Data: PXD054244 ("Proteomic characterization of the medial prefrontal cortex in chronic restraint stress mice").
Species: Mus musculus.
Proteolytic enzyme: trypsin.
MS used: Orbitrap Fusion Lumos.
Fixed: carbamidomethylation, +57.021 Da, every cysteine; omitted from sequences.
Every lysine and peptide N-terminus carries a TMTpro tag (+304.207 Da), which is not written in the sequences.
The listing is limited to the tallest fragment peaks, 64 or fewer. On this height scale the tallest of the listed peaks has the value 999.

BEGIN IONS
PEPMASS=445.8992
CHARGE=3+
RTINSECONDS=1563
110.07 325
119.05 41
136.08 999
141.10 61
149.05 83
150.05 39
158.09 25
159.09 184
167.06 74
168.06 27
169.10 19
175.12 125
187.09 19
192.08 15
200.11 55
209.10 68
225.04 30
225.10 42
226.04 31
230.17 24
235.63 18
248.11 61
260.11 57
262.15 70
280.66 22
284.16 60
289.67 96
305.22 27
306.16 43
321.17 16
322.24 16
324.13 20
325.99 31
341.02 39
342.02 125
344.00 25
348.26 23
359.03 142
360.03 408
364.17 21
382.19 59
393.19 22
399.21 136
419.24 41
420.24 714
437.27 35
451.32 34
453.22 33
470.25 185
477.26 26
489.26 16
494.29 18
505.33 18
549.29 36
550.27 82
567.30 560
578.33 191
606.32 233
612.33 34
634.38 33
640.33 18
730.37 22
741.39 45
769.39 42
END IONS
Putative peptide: DWYPAHSR
Confidence: near certain, 99%
Modifications: only the fixed ones
Chemical formula: C55[13C]7H87N15[15N]2O16
Precursor error: +4.9 ppm
Cleavages seen: 7 of 7
Residues whose order the peaks leave open: none
Fragment annotation:
- imm(H), 110.07
- imm(Y), 136.08
- PA-CO internal, 141.10
- y1-NH3, 158.09
- imm(W), 159.09
- PA internal, 169.10
- y1, 175.12
- y3 2+, 200.11
- AH internal, 209.10
- HS internal, 225.10
- y4 2+, 235.63
- y2, 262.15
- y5 2+, 284.16
- intact tag, 305.22
- PAH internal, 306.16
- y3-NH3, 382.19
- PAHS internal, 393.19
- y3, 399.21
- b1, 420.24
- y4-NH3, 453.22
- y4, 470.25
- y5-H2O, 549.29
- y5-NH3, 550.27
- y5, 567.30
- a2, 578.33
- b2, 606.32
- y6, 730.37
- a3, 741.39
- b3, 769.39